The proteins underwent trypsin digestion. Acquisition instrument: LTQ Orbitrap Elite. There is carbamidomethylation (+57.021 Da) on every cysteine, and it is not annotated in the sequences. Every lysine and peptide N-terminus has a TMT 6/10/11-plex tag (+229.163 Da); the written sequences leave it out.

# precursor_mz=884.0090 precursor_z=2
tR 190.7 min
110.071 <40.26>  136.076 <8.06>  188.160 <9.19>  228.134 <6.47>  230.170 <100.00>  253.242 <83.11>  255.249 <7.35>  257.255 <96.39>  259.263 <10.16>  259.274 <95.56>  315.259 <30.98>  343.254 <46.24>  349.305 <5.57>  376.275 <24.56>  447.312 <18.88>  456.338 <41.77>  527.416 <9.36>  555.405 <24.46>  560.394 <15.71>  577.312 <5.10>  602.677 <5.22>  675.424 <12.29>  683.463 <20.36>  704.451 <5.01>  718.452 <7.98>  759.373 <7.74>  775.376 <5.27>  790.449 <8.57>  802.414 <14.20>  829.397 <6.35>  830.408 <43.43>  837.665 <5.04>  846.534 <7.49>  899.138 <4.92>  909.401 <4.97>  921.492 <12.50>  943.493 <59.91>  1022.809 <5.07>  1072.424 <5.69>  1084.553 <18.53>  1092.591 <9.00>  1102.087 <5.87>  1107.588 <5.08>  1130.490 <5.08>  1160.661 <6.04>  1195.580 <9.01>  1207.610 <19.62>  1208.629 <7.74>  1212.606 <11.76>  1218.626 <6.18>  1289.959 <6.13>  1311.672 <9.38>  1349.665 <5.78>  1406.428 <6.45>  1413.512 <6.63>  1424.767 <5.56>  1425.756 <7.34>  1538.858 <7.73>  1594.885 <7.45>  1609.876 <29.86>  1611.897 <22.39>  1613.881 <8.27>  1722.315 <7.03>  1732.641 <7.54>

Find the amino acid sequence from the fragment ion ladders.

For precursor m/z 884.0090 and charge 2+: neutral mass 1766.003 Da.

y ions read from the C-terminal end; the starting point is water plus a proton (19.018):
y1 376.275: +357.257 = K(+229.16)
y2 447.312: +71.037 = A
y3 560.394: +113.082 = L/I
y4 675.424: +115.030 = D
y5 790.449: +115.025 = D
y6 921.492: +131.043 = M
y7 1084.553: +163.061 = Y
y8 1212.606: +128.053 = Q
y9 1311.672: +99.066 = V
y10 1424.767: +113.095 = L/I
Intact peptide (MH+) less the final y ion: 342.24 = L/I with the terminal +229.16

The b series is read from the N-terminus and starts from a proton (1.007):
b1 343.254: +342.247 = L/I with the terminal +229.16
b2 456.338: +113.084 = L/I
b3 555.405: +99.067 = V
b4 683.463: +128.058 = Q
b5 846.534: +163.071 = Y
b7 1092.591: +246.057 = a gap, perhaps D + M
b8 1207.610: +115.019 = D
Going from the last b ion to the whole peptide (MH+ minus water): 541.39 = an unresolved gap

Assigned peptide ILVQYMDDLAK, theoretical mass 1766.005 Da. These steps cannot tell L from I.

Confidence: 0.99
Fragment matches:
136.076 immonium Y
230.170 cleaved tag
315.259 a1
343.254 b1
376.275 y1
447.312 y2
456.338 b2
527.416 a3
555.405 b3
560.394 y3
675.424 y4
683.463 b4
790.449 y5
846.534 b5
921.492 y6
1084.553 y7
1092.591 b7
1195.580 y8-NH3
1207.610 b8
1212.606 y8
1311.672 y9
1424.767 y10